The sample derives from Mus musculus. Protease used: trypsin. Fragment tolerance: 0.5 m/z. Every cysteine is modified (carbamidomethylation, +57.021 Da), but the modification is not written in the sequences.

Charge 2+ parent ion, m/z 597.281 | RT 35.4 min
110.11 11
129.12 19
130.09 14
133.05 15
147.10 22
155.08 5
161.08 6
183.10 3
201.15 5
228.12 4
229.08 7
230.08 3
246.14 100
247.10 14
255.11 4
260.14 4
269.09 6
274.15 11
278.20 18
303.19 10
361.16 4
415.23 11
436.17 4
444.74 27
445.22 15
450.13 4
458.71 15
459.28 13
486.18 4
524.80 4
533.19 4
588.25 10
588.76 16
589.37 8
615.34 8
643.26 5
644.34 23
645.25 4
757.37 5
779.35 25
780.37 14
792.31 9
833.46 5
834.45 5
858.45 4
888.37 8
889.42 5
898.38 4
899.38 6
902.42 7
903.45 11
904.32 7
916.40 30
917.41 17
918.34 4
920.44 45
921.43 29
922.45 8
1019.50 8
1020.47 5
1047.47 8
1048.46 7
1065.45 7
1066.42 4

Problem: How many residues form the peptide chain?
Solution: 9 amino acid residues.

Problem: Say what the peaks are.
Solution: 147.10: y1 +K, 278.20: y2 +M, 415.23: y3 +H, 833.46: y6 +FRD, 920.44: y7 +S, 274.15: b2 +CI, 361.16: b3 +S, 779.35: b6 +FRD, 916.40: b7 +H, 458.71: b7^2, 1047.47: b8 +M, 129.12: y1-18, 260.14: y2-18, 902.42: y7-18, 903.45: y7-17, 898.38: b7-18, 899.38: b7-17, 133.05: a1, 246.14: a2, 888.37: a7, 1019.50: a8, 588.25: parent-18^2, 110.11: immonium H, 780.37: b6 13C, 904.32: y7-17 13C, 917.41: b7 13C, 921.43: y7 13C

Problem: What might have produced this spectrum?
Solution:
#1 CISFRDHMK (firm)

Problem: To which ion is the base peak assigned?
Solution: m/z 246.14 represents a2, namely the first 2 residues (CI), charge 1+, minus CO.

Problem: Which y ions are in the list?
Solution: y1, y2, y3, y6 and y7.

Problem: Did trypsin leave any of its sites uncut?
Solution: The sequence shows 1: after R5.